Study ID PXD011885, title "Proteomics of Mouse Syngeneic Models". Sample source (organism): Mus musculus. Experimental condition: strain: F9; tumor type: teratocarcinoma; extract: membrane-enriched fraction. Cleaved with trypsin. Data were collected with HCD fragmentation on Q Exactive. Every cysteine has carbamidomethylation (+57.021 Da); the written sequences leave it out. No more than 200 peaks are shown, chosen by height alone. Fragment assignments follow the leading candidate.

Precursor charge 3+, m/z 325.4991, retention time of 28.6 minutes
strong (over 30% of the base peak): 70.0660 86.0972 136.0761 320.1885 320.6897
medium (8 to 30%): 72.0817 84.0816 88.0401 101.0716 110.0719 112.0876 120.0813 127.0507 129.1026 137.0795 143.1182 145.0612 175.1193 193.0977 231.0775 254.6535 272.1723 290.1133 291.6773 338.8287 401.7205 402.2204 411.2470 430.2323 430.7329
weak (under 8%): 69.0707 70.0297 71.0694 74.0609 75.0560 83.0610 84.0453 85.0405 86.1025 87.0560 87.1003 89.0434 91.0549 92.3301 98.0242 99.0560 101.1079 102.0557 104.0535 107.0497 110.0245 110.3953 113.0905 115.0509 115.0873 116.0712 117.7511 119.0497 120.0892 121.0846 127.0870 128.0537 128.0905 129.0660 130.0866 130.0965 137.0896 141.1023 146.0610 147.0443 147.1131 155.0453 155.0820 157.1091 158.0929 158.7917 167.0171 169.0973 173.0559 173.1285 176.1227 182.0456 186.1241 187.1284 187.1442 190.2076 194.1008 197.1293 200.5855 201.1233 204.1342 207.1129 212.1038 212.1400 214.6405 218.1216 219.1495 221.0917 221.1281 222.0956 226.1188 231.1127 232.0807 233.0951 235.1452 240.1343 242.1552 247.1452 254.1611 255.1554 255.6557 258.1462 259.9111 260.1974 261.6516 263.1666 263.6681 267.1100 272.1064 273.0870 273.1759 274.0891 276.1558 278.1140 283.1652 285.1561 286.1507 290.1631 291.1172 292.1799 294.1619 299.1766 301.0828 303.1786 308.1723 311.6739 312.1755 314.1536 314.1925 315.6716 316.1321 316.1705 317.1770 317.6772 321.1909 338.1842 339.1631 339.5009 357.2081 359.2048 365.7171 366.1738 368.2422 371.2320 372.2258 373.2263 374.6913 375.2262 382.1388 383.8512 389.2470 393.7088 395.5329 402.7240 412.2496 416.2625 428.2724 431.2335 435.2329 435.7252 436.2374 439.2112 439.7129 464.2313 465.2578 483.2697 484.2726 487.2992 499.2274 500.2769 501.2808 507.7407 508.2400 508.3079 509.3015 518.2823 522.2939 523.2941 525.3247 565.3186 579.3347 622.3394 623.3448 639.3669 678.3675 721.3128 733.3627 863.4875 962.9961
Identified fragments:
- 175.1193: y1 +R
- 428.2724: y3 +PR
- 214.6405: y3 2+
- 525.3247: y4 +P
- 263.1666: y4 2+
- 291.6773: y5 2+ +G
- 639.3669: y6 +G
- 320.1885: y6 2+
- 401.7205: y7 2+ +Y
- 430.2323: y8 2+ +G
- 173.0559: b2 +DG
- 157.1091: y1-H2O
- 158.0929: y1-NH3
- 314.1925: y2-NH3
- 411.2470: y3-NH3
- 254.6535: y4-NH3 2+
- 565.3186: y5-NH3
- 283.1652: y5-NH3 2+
- 622.3394: y6-NH3
- 311.6739: y6-NH3 2+
- 155.0453: b2-H2O
- 88.0401: a1
- 145.0612: a2
- 87.0560: GG-CO internal
- 115.0509: GG internal
- 127.0870: GP-CO internal
- 155.0820: GP internal
- 193.0977: GY-CO internal
- 212.1038: GGP internal
- 221.0917: GY internal
- 254.1611: PR internal
- 278.1140: GYG internal
- 70.0660: P immonium
- 112.0876: R-NH3 immonium
- 136.0761: Y immonium
- 71.0694: P immonium isotope
- 89.0434: a1 isotope
- 113.0905: R-NH3 immonium isotope
- 128.0905: GP-CO internal isotope
- 137.0795: Y immonium isotope
- 176.1227: y1 isotope
- 194.1008: GY-CO internal isotope
- 222.0956: GY internal isotope
- 255.1554: y4-NH3 2+ isotope
- 255.6557: y4-NH3 2+ 2nd isotope
- 263.6681: y4 2+ isotope
- 292.1799: y5 2+ isotope
- 312.1755: y6-NH3 2+ isotope
- 320.6897: y6 2+ isotope
- 321.1909: y6 2+ 2nd isotope
- 402.2204: y7 2+ isotope
- 402.7240: y7 2+ 2nd isotope
- 412.2496: y3-NH3 isotope
- 430.7329: y8 2+ isotope
- 431.2335: y8 2+ 2nd isotope
- 623.3448: y6-NH3 isotope
Best hit: DGYGGPPRR (prob. 0.98)
Modifications: none; Theoretical neutral mass: 973.4730 Da; Share of listed intensity explained: 58%; Bond coverage: 7 of 8; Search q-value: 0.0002; Protein: RNA-binding motif protein, X chromosome (Rbmx, Q9WV02); Location: 188-196; Protein's organism: Mus musculus; Measured neutral mass: 973.475 Da